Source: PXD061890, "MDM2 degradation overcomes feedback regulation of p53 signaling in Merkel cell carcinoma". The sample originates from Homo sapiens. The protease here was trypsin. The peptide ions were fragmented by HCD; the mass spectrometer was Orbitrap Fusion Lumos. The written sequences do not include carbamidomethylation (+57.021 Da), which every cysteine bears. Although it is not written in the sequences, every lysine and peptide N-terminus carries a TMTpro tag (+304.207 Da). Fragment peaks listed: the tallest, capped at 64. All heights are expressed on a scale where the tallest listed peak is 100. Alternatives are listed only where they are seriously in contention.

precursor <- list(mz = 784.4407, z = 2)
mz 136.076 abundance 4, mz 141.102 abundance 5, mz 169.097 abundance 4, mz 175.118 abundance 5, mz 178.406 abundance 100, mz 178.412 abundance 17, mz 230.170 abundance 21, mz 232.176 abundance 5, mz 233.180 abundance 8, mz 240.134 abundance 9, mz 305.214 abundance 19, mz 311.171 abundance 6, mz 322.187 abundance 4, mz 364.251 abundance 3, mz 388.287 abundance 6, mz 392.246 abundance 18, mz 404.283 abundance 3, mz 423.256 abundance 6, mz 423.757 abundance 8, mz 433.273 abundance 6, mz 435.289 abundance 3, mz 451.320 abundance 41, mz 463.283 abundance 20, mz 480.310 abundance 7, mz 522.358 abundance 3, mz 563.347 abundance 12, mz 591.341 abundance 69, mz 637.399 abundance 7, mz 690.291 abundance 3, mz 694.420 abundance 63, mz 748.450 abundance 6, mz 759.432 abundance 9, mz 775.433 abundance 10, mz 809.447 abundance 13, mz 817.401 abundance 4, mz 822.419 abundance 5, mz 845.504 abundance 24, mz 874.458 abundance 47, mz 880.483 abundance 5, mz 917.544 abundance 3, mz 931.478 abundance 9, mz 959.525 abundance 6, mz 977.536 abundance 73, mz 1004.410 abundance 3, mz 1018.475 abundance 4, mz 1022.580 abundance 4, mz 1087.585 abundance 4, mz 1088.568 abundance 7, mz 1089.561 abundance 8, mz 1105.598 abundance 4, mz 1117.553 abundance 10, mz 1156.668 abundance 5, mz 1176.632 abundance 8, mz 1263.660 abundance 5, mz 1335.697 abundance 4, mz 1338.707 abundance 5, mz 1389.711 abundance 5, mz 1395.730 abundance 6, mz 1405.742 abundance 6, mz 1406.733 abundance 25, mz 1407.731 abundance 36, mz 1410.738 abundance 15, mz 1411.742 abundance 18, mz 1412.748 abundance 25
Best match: SAQPADGWK
Match probability: 99%
Mods: only the fixed ones | Elemental formula: C58[13C]14H112N14[15N]4O20 | Calculated monoisotopic mass: 1566.8651 Da | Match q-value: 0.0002 | Taxon: Homo sapiens | Order not fixed by the main ion series: none
Peaks accounted for: 451.320: y1 | 637.399: y2 | 694.420: y3 | 809.447: y4 | 880.483: y5 | 977.536: y6 | 1105.598: y7 | 1176.632: y8 | 392.246: b1 | 463.283: b2 | 591.341: b3 | 759.432: b5 | 874.458: b6 | 931.478: b7 | 1117.553: b8 | 959.525: y6-H2O | 1087.585: y7-H2O | 1088.568: y7-NH3 | 364.251: a1 | 435.289: a2 | 563.347: a3 | 1089.561: a8 | 775.433: precursor-H2O++ | 141.102: int. PA-CO | 169.097: int. PA | 305.214: tag ion